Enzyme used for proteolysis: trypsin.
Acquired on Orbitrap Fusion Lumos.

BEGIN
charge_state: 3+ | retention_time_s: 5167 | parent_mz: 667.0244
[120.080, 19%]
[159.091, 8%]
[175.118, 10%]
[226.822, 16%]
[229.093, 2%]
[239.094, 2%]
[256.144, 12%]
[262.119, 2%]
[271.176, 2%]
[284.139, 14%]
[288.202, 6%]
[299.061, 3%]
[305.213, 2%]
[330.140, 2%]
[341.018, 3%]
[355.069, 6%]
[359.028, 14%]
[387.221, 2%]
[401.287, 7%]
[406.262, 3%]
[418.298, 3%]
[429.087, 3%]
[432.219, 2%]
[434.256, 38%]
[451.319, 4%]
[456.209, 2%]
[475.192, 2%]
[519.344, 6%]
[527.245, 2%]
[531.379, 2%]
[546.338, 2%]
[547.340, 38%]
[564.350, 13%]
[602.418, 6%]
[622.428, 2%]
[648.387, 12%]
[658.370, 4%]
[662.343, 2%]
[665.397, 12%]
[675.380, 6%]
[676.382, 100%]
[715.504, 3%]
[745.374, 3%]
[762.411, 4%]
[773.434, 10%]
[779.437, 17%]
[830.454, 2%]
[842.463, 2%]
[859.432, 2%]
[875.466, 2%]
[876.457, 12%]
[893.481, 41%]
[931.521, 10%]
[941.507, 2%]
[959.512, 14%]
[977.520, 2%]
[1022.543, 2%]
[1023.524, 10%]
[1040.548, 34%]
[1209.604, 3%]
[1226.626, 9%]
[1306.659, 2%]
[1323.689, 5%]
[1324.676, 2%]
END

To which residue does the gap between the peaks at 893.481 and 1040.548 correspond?
The residue mass of phenylalanine (F) is 147.068, which matches the gap of 147.067.

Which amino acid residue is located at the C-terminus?
It is arginine (R).

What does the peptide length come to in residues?
13 amino acid residues.

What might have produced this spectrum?
[+304.2071]-EIEPWFNNTYILR (prob. 0.99)

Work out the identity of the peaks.
b3 = 676.382, y7 = 893.481, b1 = 434.256, b2 = 547.340, y8 = 1040.548, immonium F = 120.080, y6 = 779.437, b5 = 959.512, internal-PW = 284.139, y4 = 564.350, internal-PW-CO = 256.144, y5 = 665.397, y7-NH3 = 876.457, a3 = 648.387, y1 = 175.118, y8-NH3 = 1023.524, a5 = 931.521, b4 = 773.434, y9 = 1226.626, immonium W = 159.091, y3 = 401.287, a2 = 519.344, y2 = 288.202, y10 = 1323.689, b3-H2O = 658.370, y6-NH3 = 762.411, a1 = 406.262, y9-NH3 = 1209.604, y2-NH3 = 271.176, internal-FN = 262.119, y7-H2O = 875.466, y8-H2O = 1022.543, y10-NH3 = 1306.659, intact tag = 305.213, internal-NN = 229.093, b5-H2O = 941.507, y4-H2O = 546.338, internal-NNT = 330.140, y10^2+ = 662.343